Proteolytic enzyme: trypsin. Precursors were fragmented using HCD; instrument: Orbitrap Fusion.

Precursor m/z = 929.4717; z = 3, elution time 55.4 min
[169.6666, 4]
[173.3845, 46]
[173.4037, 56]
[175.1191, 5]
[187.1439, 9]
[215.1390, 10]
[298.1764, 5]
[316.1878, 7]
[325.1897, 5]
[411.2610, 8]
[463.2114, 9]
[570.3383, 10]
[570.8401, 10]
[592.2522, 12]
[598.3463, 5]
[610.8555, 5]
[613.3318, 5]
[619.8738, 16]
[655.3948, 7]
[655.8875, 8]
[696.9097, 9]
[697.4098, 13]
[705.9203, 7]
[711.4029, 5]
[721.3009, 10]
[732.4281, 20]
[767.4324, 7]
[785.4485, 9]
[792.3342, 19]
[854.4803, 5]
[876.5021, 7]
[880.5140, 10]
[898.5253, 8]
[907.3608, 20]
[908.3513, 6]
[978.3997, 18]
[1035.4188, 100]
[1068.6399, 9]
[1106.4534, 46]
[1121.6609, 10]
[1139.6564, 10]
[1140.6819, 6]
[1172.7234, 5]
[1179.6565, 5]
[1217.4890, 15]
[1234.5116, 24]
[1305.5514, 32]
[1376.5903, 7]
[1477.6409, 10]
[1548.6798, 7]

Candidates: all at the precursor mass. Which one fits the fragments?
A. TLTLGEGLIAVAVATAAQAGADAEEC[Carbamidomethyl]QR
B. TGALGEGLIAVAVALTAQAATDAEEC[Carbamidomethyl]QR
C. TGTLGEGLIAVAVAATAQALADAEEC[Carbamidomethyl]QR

It's A: TLTLGEGLIAVAVATAAQAGADAEEC[Carbamidomethyl]QR. Matched b and y fragment ions: 20 for A, 6 for B and 7 for C.

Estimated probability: 99%
What each peak is: 1035.42 (y9) | 1106.45 (y10) | 1305.55 (y12) | 1234.51 (y11) | 907.36 (y7) | 792.33 (y6) | 978.40 (y8) | 1217.49 (y11-NH3) | 592.25 (y4) | 215.14 (b2) | 1477.64 (y14) | 1121.66 (b12-H2O) | 880.51 (b9-H2O) | 721.30 (y5) | 1139.66 (b12) | 463.21 (y3) | 187.14 (a2) | 785.45 (b8) | 1068.64 (b11) | 411.26 (b4-H2O) | 898.53 (b9) | 316.19 (b3) | 1376.59 (y13) | 767.43 (b8-H2O) | 1548.68 (y15) | 298.18 (b3-H2O) | 175.12 (y1)